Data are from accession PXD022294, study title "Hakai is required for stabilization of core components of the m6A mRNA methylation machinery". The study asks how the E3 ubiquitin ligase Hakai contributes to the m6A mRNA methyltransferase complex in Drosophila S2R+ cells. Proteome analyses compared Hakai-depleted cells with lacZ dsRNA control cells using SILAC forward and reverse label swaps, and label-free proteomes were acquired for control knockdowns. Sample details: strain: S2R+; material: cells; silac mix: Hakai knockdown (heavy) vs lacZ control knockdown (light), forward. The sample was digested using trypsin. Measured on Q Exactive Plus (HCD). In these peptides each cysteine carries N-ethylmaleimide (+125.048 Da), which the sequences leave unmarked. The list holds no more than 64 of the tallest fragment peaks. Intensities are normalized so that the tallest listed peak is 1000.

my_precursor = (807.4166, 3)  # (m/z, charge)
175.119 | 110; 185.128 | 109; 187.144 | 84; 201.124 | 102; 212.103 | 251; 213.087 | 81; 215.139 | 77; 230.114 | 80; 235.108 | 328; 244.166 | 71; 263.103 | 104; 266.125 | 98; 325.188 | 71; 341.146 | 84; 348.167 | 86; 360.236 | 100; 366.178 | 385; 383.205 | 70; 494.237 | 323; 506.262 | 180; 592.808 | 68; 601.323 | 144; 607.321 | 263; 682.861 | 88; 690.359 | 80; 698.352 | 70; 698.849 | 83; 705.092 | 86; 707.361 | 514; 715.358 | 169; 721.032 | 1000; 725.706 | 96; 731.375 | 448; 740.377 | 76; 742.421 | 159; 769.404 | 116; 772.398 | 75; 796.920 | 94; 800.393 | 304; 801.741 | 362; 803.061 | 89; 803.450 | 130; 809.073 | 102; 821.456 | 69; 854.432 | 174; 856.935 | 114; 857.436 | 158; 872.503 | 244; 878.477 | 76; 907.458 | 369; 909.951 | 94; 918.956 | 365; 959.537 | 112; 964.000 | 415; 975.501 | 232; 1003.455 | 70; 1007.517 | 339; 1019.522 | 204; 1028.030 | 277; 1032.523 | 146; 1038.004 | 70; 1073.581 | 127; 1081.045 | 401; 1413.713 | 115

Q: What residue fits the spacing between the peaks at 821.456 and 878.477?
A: Gap: 57.021 | Match: glycine (G) | Residue mass: 57.021

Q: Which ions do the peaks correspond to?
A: 187.144 internal-LT-CO, 201.124 a2, 213.087 internal-PD, 215.139 internal-LT, 235.108 internal-FD-CO, 263.103 internal-FD, 266.125 internal-HQ, 341.146 internal-PDQ, 348.167 b3-H2O, 366.178 b3, 494.237 b4, 506.262 y4, 592.808 y10-NH3++, 601.323 y10++, 607.321 b5, 690.359 b6-H2O, 698.352 y12-H2O++, 698.849 y12-NH3++, 707.361 y12++, 731.375 y19+++, 800.393 y14++, 801.741 prec-NH3+++, 803.450 b7-H2O, 821.456 b7, 856.935 y15++, 857.436 y15++ M+1, 872.503 y7, 878.477 b8, 907.458 y16++, 959.537 y8, 964.000 y17++, 1007.517 b9, 1019.522 y18-NH3++, 1028.030 y18++, 1073.581 y9, 1413.713 y12

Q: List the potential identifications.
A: DLHQLTIGEPDQNSPLRPFDK
P(correct): 99%